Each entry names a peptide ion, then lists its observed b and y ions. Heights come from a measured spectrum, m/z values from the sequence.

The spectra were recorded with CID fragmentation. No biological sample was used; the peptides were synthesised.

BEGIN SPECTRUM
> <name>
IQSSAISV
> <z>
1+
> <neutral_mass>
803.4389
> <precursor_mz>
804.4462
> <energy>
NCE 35
m/z (Th)  RA  annotation
242.150  2  b2
329.182  5  b3
416.214  2  b4
476.271  3  y5
487.251  33  b5
563.304  12  y6
600.335  100  b6
687.367  32  b7
691.362  2  y7
END SPECTRUM

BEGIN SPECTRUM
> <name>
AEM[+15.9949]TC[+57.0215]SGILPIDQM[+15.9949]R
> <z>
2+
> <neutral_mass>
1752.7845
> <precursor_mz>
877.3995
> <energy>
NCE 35
m/z (Th)  RA  annotation
450.213  3  y3
501.276  2  y8++
565.240  10  y4
609.201  2  b5
678.324  2  y5
696.233  2  b6
753.254  1  b7
775.377  100  y6
777.360  5  y13++
866.338  12  b8
888.461  26  y7
979.422  43  b9
1001.545  3  y8
1058.566  7  y9
1145.598  6  y10
1189.559  8  b11
1304.586  2  b12
1305.629  4  y11
1406.677  2  y12
1579.680  1  b14
END SPECTRUM

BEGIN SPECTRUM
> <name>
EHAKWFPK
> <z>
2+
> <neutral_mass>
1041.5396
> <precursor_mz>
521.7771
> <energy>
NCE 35
m/z (Th)  RA  annotation
244.166  42  y2
267.109  31  b2
338.146  14  b3
391.234  32  y3
400.198  1  b6++
448.724  28  b7++
457.256  100  y7++
466.241  4  b4
577.313  32  y4
652.320  4  b5
705.408  29  y5
776.445  84  y6
799.389  31  b6
896.441  8  b7
END SPECTRUM

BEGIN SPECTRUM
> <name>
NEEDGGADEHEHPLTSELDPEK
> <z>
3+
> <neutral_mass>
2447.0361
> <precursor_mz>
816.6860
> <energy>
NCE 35
m/z (Th)  RA  annotation
244.093  2  b2
373.208  26  y3
488.235  5  y4
564.793  5  y10++
601.319  3  y5
602.205  1  b6
633.322  2  y11++
660.740  6  b12++
673.242  1  b7
697.844  1  y12++
709.266  1  b13++
730.362  3  y6
765.808  2  b14++
766.373  9  y13++
788.269  3  b8
830.894  6  y14++
888.408  10  y15++
917.312  2  b9
918.441  5  y8
924.369  9  b17++
952.437  10  y17++
980.948  48  y18++
1031.526  2  y9
1038.461  100  y19++
1054.371  1  b10
1102.983  52  y20++
1128.578  9  y10
1151.473  3  b21++
1265.637  2  y11
1320.472  4  b12
END SPECTRUM

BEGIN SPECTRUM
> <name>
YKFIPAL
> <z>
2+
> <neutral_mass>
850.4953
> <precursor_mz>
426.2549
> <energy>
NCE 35
m/z (Th)  RA  annotation
132.102  8  y1
203.139  4  y2
292.166  12  b2
300.192  100  y3
325.189  1  b5++
360.708  6  b6++
413.276  3  y4
439.234  2  b3
552.318  85  b4
560.344  9  y5
649.371  5  b5
688.439  2  y6
720.408  41  b6
END SPECTRUM

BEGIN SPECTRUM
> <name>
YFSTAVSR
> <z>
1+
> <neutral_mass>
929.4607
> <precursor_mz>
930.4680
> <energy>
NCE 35
m/z (Th)  RA  annotation
262.151  2  y2
311.139  58  b2
361.219  20  y3
398.171  36  b3
432.257  64  y4
533.304  78  y5
570.256  100  b5
620.336  90  y6
669.324  81  b6
756.356  24  b7
767.405  17  y7
END SPECTRUM

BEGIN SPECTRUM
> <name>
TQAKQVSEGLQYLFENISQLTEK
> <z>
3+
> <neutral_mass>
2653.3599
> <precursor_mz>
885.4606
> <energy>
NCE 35
m/z (Th)  RA  annotation
276.155  5  y2
301.151  2  b3
377.203  32  y3
429.246  2  b4
465.238  1  b9++
490.287  39  y4
521.780  2  b10++
557.304  3  b5
585.809  7  b11++
604.812  2  y10++
618.346  35  y5
656.373  13  b6
661.354  2  y11++
667.341  21  b12++
705.378  97  y6
723.883  27  b13++
743.405  10  b7
797.417  20  b14++
806.914  5  y13++
818.462  13  y7
861.938  34  b15++
863.457  10  y14++
872.447  7  b8
918.960  17  b16++
929.469  2  b9
932.505  38  y8
956.489  2  y16++
975.502  100  b17++
1000.005  6  y17++
1019.018  42  b18++
1042.553  8  b10
1061.547  38  y9
1083.047  63  b19++
1113.568  2  y19++
1139.589  81  b20++
1170.611  7  b11
1177.616  1  y20++
1190.113  37  b21++
1208.616  42  y10
1213.134  3  y21++
1254.635  25  b22++
1321.700  13  y11
1333.675  5  b12
1446.759  4  b13
1484.763  7  y12
END SPECTRUM